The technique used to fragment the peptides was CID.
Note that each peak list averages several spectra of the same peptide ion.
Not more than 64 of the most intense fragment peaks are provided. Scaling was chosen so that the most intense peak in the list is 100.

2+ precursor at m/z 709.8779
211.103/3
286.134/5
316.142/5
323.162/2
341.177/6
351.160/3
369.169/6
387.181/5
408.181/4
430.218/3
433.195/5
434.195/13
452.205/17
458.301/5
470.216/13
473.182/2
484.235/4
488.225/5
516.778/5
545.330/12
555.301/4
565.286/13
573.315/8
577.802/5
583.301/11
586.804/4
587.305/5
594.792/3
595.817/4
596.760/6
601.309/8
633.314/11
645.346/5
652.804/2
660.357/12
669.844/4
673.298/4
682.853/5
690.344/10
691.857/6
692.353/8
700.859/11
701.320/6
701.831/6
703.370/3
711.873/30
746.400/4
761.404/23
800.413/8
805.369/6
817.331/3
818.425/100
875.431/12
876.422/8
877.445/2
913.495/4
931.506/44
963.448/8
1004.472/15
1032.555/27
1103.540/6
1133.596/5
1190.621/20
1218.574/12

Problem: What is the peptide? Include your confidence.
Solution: EVGTTLGTDSGILR
Conf.: 0.99

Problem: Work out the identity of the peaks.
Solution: 458.301 = y4+, 545.330 = y5+, 660.357 = y6+, 761.404 = y7+, 818.425 = y8+, 931.506 = y9+, 1032.555 = y10+, 516.778 = y10++, 1133.596 = y11+, 1190.621 = y12+, 595.817 = y12++, 645.346 = y13++, 286.134 = b3+, 387.181 = b4+, 488.225 = b5+, 601.309 = b6+, 800.413 = y8-H2O+, 913.495 = y9-H2O+, 586.804 = y12-H2O++, 587.305 = y12-NH3++, 211.103 = b2-H2O+, 369.169 = b4-H2O+, 470.216 = b5-H2O+, 583.301 = b6-H2O+, 573.315 = a6+, 700.859 = prec-H2O++

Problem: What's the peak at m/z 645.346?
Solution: The peak at m/z 645.346 belongs to y13++, i.e. the last 13 residues (VGTTLGTDSGILR), charge 2+.

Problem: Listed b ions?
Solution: b3, b4, b5 and b6.